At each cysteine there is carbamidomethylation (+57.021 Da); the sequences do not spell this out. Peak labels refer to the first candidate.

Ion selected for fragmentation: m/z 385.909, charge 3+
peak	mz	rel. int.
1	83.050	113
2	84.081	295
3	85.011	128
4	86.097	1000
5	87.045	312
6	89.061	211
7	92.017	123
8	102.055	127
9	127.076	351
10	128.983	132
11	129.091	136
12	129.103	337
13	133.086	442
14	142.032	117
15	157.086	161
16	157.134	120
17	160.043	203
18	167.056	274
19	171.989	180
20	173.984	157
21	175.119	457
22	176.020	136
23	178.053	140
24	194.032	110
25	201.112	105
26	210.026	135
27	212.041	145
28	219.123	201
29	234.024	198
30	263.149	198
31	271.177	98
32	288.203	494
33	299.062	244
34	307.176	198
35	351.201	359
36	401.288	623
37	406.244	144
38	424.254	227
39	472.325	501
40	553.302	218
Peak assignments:
175.12,y1
288.20,y2
401.29,y3
472.33,y4
271.18,y2-NH3
424.25,b4-H2O
553.30,b5-H2O
102.06,a1
84.08,K-NH3 immonium
86.10,L/I immonium
Putative peptide: ELKAELALLR (confidence 90%)
Modified residues: none; Monoisotopic mass: 1154.7023 Da; Explained intensity: 41%; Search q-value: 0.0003; Measured neutral mass: 1154.705 Da; Order not shown by the fragments: E1-L6

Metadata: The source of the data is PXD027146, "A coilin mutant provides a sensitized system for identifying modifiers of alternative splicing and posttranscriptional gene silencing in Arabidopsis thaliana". Sample: Arabidopsis thaliana. Proteolysis was carried out with trypsin. The instrument was Q Exactive, and the fragmentation method was HCD.